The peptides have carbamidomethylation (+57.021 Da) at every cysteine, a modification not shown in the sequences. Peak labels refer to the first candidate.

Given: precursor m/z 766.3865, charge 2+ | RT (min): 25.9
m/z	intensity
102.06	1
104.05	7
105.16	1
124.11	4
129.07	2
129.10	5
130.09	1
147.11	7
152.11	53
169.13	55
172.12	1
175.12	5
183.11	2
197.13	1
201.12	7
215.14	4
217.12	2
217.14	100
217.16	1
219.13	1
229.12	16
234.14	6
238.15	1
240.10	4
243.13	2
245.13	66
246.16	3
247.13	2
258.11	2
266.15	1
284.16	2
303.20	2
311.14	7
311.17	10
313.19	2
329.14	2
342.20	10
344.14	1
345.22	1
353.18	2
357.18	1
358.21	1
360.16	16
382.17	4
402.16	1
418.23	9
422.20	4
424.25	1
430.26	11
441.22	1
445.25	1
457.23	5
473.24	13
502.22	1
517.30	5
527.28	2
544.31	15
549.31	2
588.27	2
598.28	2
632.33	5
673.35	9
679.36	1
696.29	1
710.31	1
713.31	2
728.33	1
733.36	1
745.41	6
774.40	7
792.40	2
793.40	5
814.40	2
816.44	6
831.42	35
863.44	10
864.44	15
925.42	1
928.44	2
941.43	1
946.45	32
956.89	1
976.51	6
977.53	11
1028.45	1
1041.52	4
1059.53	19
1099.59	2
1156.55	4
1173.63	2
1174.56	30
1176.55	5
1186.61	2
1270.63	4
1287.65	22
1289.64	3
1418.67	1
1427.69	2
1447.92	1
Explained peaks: 102.06: imm E, 104.05: imm M, 129.10: y(1)-H2O+, 130.09: y(1)-NH3+, 147.11: y(1)+, 201.12: ID-CO internal, 217.12: y(2)-NH3+, 217.14: a(2)+, 229.12: ID internal, 234.14: y(2)+, 245.13: b(2)+, 266.15: K[Crotonyl]S-H2O internal, 284.16: K[Crotonyl]S internal, 311.17: NK[Crotonyl] internal, 342.20: IDL internal, 344.14: DLD internal, 358.21: b(3)+, 360.16: MID internal, 402.16: GTEN internal, 430.26: y(3)+, 445.25: a(4)+, 457.23: IDLD internal, 473.24: b(4)+, 527.28: y(4)-NH3+, 544.31: y(4)+, 673.35: y(5)+, 774.40: y(6)+, 814.40: y(7)-NH3+, 831.42: y(7)+, 928.44: y(8)-H2O+, 946.45: y(8)+, 1041.52: y(9)-H2O+, 1059.53: y(9)+, 1156.55: y(10)-H2O+, 1174.56: y(10)+, 1270.63: y(11)-NH3+, 1287.65: y(11)+, 1418.67: y(12)+
Candidates:
  IMIDLDGTENK[Crotonyl]SK, 99%
Elemental formula: C65H110N16O24S; Bond coverage: 12 of 12; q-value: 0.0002; Protein: Enolase (eno, P0A6Q1); Organism: Escherichia coli; Measured neutral mass: 1530.758 Da; Residues the ladder does not order: none

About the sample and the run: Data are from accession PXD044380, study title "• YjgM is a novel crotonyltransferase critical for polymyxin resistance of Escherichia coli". Sample organism: Escherichia coli. Recorded for this sample: material: whole-cell protein; genotype: wild type; extract: crotonyl-lysine peptide enrichment. Protease for the digest: trypsin. Which instrument and fragmentation? Q Exactive and HCD.